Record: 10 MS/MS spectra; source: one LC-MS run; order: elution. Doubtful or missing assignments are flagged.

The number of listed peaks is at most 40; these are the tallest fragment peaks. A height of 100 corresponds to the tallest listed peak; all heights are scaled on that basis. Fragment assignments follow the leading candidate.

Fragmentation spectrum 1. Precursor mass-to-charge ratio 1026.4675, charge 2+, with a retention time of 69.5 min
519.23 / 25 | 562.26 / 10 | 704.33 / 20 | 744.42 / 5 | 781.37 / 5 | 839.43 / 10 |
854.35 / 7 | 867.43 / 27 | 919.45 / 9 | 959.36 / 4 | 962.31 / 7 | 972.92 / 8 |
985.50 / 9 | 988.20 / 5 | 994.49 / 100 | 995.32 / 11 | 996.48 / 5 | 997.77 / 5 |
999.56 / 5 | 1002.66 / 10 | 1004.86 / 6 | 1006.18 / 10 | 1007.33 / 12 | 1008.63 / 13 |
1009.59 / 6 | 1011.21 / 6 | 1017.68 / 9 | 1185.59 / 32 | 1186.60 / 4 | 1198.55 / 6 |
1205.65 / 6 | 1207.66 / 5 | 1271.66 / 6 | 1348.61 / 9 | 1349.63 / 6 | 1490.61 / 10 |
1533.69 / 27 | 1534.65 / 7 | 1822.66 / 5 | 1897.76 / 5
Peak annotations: 1185.59 -> y9 | 867.43 -> b6 | 1533.69 -> y12 | 519.23 -> b3 | 704.33 -> b5 | 562.26 -> y4 | 1490.61 -> b11 | 839.43 -> a6 | 1348.61 -> y10 | 1017.68 -> precursor-H2O^2 | 1534.65 -> y12+i | 854.35 -> y6 | 1349.63 -> y10+i | 1198.55 -> b9 | 999.56 -> y7-H2O | 1186.60 -> y9+i
First choice: (+229.16)-SSDANYPAYYESWNR (prob. 90%)
Modified residues: a TMT 6/10/11-plex tag on the N-terminus
Mass error: -0.9 ppm
Explained intensity: 45%
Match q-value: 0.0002
Protein: Histone-lysine N-methyltransferase SETD1A (SETD1A, O15047)
Residues: 361-375

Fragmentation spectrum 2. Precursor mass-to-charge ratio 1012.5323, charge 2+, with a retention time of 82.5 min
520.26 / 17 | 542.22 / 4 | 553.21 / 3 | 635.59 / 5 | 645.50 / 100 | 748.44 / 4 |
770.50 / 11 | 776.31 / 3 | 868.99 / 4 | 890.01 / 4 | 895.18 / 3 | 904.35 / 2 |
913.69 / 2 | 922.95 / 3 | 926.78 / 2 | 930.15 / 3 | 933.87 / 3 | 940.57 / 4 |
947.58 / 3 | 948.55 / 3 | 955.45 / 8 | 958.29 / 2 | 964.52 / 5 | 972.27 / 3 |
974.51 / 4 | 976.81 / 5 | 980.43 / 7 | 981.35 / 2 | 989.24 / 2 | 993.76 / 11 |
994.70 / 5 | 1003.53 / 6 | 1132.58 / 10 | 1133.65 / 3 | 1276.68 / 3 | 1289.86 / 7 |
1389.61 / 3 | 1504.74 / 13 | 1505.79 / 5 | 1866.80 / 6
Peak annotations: 645.50 -> y8^2 | 520.26 -> y3 | 1504.74 -> b11 | 1289.86 -> y8 | 1003.53 -> precursor-H2O^2 | 635.59 -> y4 | 748.44 -> y5 | 1276.68 -> b9 | 1389.61 -> b10
First choice: (+42.01)-M(+15.99)ESLTDPSK(+229.16)LDSGK(+229.16) (prob. 90%)
Modified residues: acetylation on the N-terminus, oxidation on M1, a TMT 6/10/11-plex tag on K9 and a TMT 6/10/11-plex tag on K14
Mass error: -2.4 ppm
Explained intensity: 54%
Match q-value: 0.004
Protein: Putative heat shock protein HSP 90-alpha A4 (HSP90AA4P, Q58FG1)
Residues: 1-14

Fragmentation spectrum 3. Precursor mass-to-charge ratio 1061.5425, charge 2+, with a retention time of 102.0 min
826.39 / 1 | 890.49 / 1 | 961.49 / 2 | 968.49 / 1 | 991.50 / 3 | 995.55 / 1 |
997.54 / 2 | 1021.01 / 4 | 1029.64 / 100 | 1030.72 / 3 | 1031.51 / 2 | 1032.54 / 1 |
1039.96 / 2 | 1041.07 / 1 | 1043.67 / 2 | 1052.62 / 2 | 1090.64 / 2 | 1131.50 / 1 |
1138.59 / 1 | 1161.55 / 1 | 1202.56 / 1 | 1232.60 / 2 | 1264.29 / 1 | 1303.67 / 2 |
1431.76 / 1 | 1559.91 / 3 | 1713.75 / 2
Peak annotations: 991.50 -> y8 | 1559.91 -> y15 | 1090.64 -> y9 | 1303.67 -> y12 | 1131.50 -> b10 | 1202.56 -> b11
First choice: (+229.16)-DM(+15.99)AGAQAAAVALNEEFLR (prob. 90%)
Modified residues: a TMT 6/10/11-plex tag on the N-terminus and oxidation on M2
Mass error: -1.1 ppm
Explained intensity: 9%
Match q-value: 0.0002
Protein: Desmoglein-2 (DSG2, Q14126)
Residues: 756-773

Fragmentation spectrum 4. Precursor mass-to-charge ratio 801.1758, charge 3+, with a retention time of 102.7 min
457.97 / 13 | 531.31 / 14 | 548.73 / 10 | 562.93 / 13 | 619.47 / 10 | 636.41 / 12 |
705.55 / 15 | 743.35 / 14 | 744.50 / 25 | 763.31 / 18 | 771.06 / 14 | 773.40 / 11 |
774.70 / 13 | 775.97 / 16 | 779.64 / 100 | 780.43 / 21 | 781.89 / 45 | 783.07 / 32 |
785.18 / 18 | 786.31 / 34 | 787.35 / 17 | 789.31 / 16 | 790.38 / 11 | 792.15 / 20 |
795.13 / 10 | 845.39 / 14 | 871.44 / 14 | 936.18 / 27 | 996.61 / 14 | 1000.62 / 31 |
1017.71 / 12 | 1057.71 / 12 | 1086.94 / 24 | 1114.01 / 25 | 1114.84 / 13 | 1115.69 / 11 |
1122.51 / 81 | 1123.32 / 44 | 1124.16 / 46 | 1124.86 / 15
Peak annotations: 1000.62 -> b11^2 | 936.18 -> b10^2 | 744.50 -> y10^2 | 1124.86 -> b6 | 743.35 -> b13^3 | 531.31 -> y4 | 457.97 -> b4^2 | 562.93 -> b6^2 | 1057.71 -> b12^2 | 1017.71 -> y6 | 619.47 -> b7^2 | 795.13 -> y11^2
First choice: (+229.16)-K(+229.16)ILTPIIFK(+229.16)EENLR (prob. 99%)
Modified residues: a TMT 6/10/11-plex tag on the N-terminus, a TMT 6/10/11-plex tag on K1 and a TMT 6/10/11-plex tag on K9
Mass error: -0.9 ppm
Explained intensity: 22%
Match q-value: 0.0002
Protein: Small ribosomal subunit protein mS22 (MRPS22, P82650)
Residues: 203-216

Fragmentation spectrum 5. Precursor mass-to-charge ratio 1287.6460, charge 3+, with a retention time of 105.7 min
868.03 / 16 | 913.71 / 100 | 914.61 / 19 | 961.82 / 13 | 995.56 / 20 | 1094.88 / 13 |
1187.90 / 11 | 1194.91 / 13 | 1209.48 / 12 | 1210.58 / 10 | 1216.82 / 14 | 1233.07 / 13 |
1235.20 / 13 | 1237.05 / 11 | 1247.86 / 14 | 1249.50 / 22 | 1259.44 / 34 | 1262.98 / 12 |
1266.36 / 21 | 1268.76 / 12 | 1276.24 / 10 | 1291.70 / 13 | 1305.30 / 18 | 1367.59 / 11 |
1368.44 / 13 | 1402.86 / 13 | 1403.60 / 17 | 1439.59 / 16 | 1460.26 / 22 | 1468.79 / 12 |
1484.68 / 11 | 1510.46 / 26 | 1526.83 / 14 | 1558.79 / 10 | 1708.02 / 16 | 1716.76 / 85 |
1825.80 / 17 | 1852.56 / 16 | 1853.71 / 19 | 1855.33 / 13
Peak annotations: 913.71 -> y14^2 | 1716.76 -> y29^2 | 1510.46 -> y25^2 | 995.56 -> y8 | 1403.60 -> y23^2 | 1825.80 -> y14 | 1247.86 -> b19^2 | 1235.20 -> y20-H2O^2 | 1094.88 -> y17^2 | 1468.79 -> y13 | 1209.48 -> y10 | 1367.59 -> y12 | 1484.68 -> b24^2 | 1276.24 -> b20^2 | 1210.58 -> y10+i
First choice: (+229.16)-SLPSVETLGC(+57.02)TSVIC(+57.02)SDK(+229.16)TGTLTTNQMSVC(+57.02)R (prob. 90%)
Modified residues: a TMT 6/10/11-plex tag on the N-terminus, carbamidomethylation on C10, carbamidomethylation on C15, a TMT 6/10/11-plex tag on K18 and carbamidomethylation on C30
Mass error: -0.8 ppm
Explained intensity: 49%
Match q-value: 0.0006

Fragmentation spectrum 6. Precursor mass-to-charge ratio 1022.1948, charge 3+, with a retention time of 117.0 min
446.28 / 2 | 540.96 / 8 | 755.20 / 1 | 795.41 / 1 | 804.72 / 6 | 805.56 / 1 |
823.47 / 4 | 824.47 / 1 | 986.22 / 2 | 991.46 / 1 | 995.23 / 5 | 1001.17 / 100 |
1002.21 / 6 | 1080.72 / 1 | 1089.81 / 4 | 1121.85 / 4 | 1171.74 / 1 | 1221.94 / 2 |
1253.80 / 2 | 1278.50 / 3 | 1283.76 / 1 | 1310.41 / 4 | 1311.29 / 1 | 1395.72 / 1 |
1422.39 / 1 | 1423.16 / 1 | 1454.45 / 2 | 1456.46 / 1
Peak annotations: 540.96 -> y7^2 | 804.72 -> y12^2 | 1310.41 -> y21^2 | 823.47 -> b5 | 1121.85 -> y18^2 | 446.28 -> b2 | 1253.80 -> y20^2 | 824.47 -> b5+i | 1395.72 -> y10
First choice: (+229.16)-TDITYPAGFM(+15.99)DVISIDK(+229.16)TGENFR (prob. 90%)
Modified residues: a TMT 6/10/11-plex tag on the N-terminus, oxidation on M10 and a TMT 6/10/11-plex tag on K17
Mass error: -0.1 ppm
Explained intensity: 19%
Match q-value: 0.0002
Protein: Small ribosomal subunit protein eS4, X isoform (RPS4X, P62701)
Residues: 78-100

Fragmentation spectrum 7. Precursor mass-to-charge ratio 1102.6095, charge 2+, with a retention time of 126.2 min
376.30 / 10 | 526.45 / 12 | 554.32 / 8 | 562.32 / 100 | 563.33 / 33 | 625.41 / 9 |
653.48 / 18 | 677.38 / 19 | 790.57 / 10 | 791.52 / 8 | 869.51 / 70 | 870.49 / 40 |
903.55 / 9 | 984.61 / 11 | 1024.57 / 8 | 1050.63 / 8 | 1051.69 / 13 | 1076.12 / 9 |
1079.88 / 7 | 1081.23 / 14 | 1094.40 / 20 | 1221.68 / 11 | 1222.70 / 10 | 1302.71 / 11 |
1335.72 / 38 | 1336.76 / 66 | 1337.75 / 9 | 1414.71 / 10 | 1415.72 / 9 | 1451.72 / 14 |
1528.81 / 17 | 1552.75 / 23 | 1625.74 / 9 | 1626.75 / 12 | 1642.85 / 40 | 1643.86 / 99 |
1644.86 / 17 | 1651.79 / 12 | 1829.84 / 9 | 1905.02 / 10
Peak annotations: 562.32 -> y2 | 869.51 -> b7 | 1642.85 -> b14 | 870.49 -> b7+i | 1335.72 -> y9 | 563.33 -> y2+i | 1094.40 -> precursor-NH3^2 | 677.38 -> y3 | 653.48 -> b5 | 526.45 -> a4 | 1221.68 -> y8 | 1414.71 -> b12 | 1222.70 -> y8+i | 790.57 -> y4 | 376.30 -> y1 | 625.41 -> a5 | 1415.72 -> b12+i | 1625.74 -> b14-NH3 | 903.55 -> y5 | 1050.63 -> y6 | 554.32 -> b4
First choice: (+229.16)-AGPVVTDNGNFILDWK(+229.16) (prob. 99%)
Modified residues: a TMT 6/10/11-plex tag on the N-terminus and a TMT 6/10/11-plex tag on K16
Mass error: +0.1 ppm
Explained intensity: 57%
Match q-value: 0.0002
Protein: Ribose-5-phosphate isomerase (RPIA, P49247)
Residues: 246-261

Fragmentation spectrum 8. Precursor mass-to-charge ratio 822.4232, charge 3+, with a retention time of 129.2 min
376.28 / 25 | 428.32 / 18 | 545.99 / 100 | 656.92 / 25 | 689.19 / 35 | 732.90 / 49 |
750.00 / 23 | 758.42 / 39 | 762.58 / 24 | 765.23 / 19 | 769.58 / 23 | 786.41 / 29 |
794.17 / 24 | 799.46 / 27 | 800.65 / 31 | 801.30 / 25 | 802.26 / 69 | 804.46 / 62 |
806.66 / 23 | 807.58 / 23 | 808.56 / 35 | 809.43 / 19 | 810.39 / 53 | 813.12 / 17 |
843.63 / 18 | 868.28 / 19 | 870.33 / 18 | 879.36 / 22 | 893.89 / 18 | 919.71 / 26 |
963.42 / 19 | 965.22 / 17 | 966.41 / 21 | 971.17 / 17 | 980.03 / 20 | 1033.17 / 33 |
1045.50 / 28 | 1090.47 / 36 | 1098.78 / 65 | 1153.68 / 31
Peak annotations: 732.90 -> b12-H2O^2 | 1153.68 -> b9 | 1045.50 -> b17^2 | 919.71 -> b7-H2O | 656.92 -> y9^2 | 376.28 -> y1 | 806.66 -> b6 | 769.58 -> y4 | 879.36 -> y13^2 | 980.03 -> b16^2 | 765.23 -> y11^2 | 870.33 -> y5 | 428.32 -> b2 | 971.17 -> y15^2 or b16-H2O^2
First choice: (+229.16)-VVPPSPMTDPTMLTDM(+15.99)MK(+229.16) (prob. 75%) or (+229.16)-VVPPSPMTDPTMLTDMM(+15.99)K(+229.16) (prob. 20%)
Protein: ER membrane protein complex subunit 3 (EMC3, Q9P0I2)
Residues: 95-112

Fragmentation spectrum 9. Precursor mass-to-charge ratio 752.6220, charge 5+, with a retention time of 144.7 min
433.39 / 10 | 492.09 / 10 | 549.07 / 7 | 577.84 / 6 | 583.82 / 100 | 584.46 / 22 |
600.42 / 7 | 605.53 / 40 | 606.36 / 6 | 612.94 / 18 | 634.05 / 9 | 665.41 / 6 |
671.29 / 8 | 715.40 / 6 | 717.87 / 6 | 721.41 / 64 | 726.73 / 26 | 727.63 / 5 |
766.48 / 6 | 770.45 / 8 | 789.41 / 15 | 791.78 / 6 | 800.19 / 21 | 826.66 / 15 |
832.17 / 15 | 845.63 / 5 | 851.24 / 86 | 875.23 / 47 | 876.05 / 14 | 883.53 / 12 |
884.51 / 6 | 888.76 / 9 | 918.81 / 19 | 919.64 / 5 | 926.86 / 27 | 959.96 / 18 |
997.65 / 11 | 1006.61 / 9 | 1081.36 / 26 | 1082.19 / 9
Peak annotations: 851.24 -> y19^3 | 721.41 -> y15^3 | 875.23 -> y11^2 | 605.53 -> b10^2 | 926.86 -> y21^3 | 1081.36 -> y15^2 | 800.19 -> b14^2 | 918.81 -> y12^2 | 832.17 -> y18^3 | 826.66 -> y10^2 | 789.41 -> y17^3 | 883.53 -> b7 | 634.05 -> b11^2 | 888.76 -> y20^3 | 770.45 -> y16^3 | 600.42 -> b4 | 766.48 -> b6-H2O | 884.51 -> b7+i
First choice: (+229.16)-LAADPSVVNLGQGFPDISPPTYVK(+229.16)EELSK(+229.16) (prob. 90%)
Modified residues: a TMT 6/10/11-plex tag on the N-terminus, a TMT 6/10/11-plex tag on K24 and a TMT 6/10/11-plex tag on K29
Mass error: -0.4 ppm
Explained intensity: 58%
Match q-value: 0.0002
Protein: Kynurenine--oxoglutarate transaminase 3 (KYAT3, Q6YP21)
Residues: 59-87

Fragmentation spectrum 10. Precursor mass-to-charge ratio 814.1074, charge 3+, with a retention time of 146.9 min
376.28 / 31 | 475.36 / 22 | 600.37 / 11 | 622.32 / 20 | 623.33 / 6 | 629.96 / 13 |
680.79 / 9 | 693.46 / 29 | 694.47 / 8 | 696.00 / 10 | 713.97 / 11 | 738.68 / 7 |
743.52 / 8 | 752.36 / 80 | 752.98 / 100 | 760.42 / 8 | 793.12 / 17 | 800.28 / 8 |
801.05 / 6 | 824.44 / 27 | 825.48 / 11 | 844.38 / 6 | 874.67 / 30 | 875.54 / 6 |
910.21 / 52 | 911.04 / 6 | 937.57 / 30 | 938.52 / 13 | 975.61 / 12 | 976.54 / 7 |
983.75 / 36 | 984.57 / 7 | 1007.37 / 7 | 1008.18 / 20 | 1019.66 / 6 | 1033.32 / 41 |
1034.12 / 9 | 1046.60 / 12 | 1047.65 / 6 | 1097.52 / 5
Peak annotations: 752.36 -> b11^2 | 910.21 -> b14^2 | 1033.32 -> b16^2 | 983.75 -> b15^2 | 376.28 -> y1 | 937.57 -> y6 | 874.67 -> b13^2 | 693.46 -> y4 | 824.44 -> y5 | 475.36 -> y2 | 622.32 -> y3 | 629.96 -> b9-H2O^2 | 938.52 -> y6+i | 1046.60 -> b7 | 975.61 -> b6 | 600.37 -> b3 | 825.48 -> y5+i | 696.00 -> b10^2 | 694.47 -> y4+i | 743.52 -> b11-H2O^2 | 976.54 -> b6+i | 844.38 -> b5 | 623.33 -> y3+i | 1047.65 -> b7+i
First choice: (+229.16)-QELPFMATENIIMAM(+15.99)VK(+229.16) (prob. 99%)
Modified residues: a TMT 6/10/11-plex tag on the N-terminus, oxidation on M15 and a TMT 6/10/11-plex tag on K17
Mass error: +0.9 ppm
Explained intensity: 69%
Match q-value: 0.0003
Protein: Adenylosuccinate lyase (ADSL, P30566)
Residues: 375-391

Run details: Sample source (organism): Homo sapiens. Sample details: fraction: 17. Proteins were subjected to digestion with trypsin. Acquisition details: instrument Orbitrap Fusion Lumos, fragmentation CID. Expect fragment mass errors of up to 0.5 m/z.